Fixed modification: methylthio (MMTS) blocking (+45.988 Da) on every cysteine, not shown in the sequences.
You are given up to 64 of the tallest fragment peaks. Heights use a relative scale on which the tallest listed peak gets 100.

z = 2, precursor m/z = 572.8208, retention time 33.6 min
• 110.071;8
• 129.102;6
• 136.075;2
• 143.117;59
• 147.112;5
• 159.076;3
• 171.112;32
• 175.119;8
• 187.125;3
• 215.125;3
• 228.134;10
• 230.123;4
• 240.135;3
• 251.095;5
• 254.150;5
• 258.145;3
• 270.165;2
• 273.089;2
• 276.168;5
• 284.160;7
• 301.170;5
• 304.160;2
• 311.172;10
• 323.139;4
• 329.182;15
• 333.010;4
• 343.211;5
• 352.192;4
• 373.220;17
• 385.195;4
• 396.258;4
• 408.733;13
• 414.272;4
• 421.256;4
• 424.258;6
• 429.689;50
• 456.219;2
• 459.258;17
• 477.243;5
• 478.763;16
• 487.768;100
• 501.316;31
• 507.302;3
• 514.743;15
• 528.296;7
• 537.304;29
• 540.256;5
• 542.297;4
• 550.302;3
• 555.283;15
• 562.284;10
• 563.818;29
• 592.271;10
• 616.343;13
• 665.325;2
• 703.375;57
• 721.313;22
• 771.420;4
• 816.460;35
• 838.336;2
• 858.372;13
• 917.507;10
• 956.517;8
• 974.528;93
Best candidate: AVGTLSDKPTR
Estimated confidence: 0.99
Modified residues: none | Calculated mass: 1143.6248 Da | Mass error: +2.0 ppm | Matched intensity: 71% | Backbone bonds with an ion: 10 of 10 | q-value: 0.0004 | Observed mass: 1143.627 Da | Residues whose order the peaks leave open: none
Peaks accounted for:
| m/z | ion |
|---|---|
| 175.119 | y1+ |
| 276.168 | y2+ |
| 373.220 | y3+ |
| 501.316 | y4+ |
| 616.343 | y5+ |
| 703.375 | y6+ |
| 352.192 | y6++ |
| 816.460 | y7+ |
| 408.733 | y7++ |
| 917.507 | y8+ |
| 459.258 | y8++ |
| 974.528 | y9+ |
| 487.768 | y9++ |
| 537.304 | y10++ |
| 171.112 | b2+ |
| 228.134 | b3+ |
| 329.182 | b4+ |
| 956.517 | y9-H2O+ |
| 478.763 | y9-H2O++ |
| 528.296 | y10-H2O++ |
| 311.172 | b4-H2O+ |
| 424.258 | b5-H2O+ |
| 143.117 | a2+ |
| 563.818 | precursor-H2O++ |
| 159.076 | internal GT |
| 240.135 | internal VGT-H2O |
| 258.145 | internal VGT |

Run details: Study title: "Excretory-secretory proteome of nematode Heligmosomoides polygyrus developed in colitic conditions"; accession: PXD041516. The sample analysed here came from Heligmosomoides polygyrus bakeri. Sample conditions: material: excretory-secretory products; time: L4 stage (6 days post infection). The proteins had been digested by trypsin. The data come from LTQ Orbitrap Elite.